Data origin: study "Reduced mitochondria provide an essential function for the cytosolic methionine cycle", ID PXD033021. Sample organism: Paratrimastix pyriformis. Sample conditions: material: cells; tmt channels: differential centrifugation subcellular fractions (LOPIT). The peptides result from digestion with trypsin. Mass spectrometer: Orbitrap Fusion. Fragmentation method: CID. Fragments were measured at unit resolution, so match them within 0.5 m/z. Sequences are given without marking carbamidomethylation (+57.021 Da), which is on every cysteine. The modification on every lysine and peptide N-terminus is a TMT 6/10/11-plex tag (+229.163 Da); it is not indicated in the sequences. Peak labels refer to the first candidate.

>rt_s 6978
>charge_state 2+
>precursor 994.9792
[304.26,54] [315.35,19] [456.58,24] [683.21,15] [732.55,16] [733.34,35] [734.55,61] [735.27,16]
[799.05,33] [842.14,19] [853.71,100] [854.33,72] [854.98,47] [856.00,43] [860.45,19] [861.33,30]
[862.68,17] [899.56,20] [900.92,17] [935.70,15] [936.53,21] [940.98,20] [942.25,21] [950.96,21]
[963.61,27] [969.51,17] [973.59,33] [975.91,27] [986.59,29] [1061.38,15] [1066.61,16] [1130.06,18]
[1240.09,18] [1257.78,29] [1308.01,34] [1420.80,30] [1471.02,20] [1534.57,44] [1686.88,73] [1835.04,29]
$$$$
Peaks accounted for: y2 304.26; y5 683.21; y10 1257.78; b4 732.55; b5 861.33; a1 315.35; b2 or y7++ 456.58
Possible peptides:
* LLFEECGVEYTDER (confidence 90%)
Mods: only the fixed ones
Calculated mass: 1987.9400 Da
Share of listed intensity explained: 16%
Cleavages seen: 4 of 13
Protein: Glutathione S-transferase 1 (PAPYR_2069, A0ABQ8UQQ1)
Protein positions: 47-60